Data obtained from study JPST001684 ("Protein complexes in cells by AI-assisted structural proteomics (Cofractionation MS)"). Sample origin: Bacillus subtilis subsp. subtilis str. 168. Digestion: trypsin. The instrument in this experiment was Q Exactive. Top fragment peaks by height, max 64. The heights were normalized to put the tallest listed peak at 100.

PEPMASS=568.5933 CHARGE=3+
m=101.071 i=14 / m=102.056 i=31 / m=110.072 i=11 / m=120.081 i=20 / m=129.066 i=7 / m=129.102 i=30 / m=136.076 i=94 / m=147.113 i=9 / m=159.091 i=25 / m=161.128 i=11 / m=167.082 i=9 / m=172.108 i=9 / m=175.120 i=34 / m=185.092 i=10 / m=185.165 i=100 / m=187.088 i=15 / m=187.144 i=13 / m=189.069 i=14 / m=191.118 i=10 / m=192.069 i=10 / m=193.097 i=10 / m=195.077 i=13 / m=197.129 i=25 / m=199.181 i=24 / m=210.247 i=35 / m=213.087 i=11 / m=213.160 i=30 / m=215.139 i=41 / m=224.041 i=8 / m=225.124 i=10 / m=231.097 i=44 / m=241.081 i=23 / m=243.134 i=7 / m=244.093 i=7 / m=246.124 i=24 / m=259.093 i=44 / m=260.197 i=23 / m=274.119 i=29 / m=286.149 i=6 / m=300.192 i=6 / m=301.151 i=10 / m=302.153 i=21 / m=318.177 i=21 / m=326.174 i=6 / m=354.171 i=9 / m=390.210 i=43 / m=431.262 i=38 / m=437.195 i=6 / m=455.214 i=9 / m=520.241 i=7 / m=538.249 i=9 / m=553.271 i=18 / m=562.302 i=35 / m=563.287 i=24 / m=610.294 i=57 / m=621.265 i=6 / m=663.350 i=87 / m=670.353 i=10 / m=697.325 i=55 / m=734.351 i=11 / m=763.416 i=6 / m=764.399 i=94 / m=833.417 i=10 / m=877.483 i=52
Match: VISWYDNESGYSNR(me) (less likely)
Measured neutral mass: 1702.758 Da
Peak labels:
imm E	102.056
imm Y	136.076
imm W	159.091
y(1)-NH3	172.108
a(2)	185.165
b(2)	213.160
y(2)-NH3	286.149
b(3)	300.192
y(3)	390.210
y(4)	553.271
y(5)	610.294
y(6)	697.325